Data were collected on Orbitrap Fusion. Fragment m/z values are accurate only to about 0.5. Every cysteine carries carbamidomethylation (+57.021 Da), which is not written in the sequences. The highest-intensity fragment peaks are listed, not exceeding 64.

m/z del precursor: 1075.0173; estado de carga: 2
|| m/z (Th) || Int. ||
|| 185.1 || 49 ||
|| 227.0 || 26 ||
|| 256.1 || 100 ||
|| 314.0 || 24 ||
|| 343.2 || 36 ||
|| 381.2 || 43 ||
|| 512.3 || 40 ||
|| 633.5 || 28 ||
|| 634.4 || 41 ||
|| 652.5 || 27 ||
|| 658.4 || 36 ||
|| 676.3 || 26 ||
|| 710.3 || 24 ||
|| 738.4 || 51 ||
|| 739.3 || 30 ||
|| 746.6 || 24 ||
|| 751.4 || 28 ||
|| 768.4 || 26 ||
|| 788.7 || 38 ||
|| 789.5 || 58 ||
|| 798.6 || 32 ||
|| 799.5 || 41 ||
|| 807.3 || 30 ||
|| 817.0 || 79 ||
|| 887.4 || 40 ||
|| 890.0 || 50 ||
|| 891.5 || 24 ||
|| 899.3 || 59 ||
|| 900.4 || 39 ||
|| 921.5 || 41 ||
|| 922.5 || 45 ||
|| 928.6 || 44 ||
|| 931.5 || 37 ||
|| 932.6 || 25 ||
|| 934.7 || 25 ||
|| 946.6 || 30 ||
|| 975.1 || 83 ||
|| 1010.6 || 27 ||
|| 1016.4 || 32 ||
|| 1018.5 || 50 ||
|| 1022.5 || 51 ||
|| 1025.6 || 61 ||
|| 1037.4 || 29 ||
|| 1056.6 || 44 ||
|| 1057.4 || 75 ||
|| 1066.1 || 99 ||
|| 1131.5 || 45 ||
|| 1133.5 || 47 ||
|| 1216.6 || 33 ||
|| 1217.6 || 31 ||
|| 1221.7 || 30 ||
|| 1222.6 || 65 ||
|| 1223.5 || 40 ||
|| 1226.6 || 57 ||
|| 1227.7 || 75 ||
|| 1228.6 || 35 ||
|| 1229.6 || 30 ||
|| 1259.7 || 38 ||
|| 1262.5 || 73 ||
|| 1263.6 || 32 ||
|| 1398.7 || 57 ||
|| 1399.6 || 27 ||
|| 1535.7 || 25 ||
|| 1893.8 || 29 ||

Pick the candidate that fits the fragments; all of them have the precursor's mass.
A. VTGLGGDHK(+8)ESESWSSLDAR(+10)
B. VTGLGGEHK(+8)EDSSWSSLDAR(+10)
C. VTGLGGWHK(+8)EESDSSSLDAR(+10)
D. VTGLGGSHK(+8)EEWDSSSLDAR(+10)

VTGLGGEHK(+8)EDSSWSSLDAR(+10), labeled B. Totals of matched b and y ions: 11 for A, 21 for B, 10 for C and 11 for D.

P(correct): 99%
Annotated peaks: y1 (185.1), y2 (256.1), y6 (658.4), b14 2+ (746.6), b8 (751.4), y13 2+ (768.4), b9 (887.4), y16 2+ or b17 2+ (890.0), y8 (931.5), y8 isotope (932.6), y17 2+ (946.6), y18 2+ (975.1), y9 (1018.5), y19 2+ (1025.6), precursor-H2O 2+ (1066.1), b11 (1131.5), y10 (1133.5), y11 (1262.5), y11 isotope (1263.6), y12 (1398.7), y12 isotope (1399.6), y13 (1535.7), b18 (1893.8)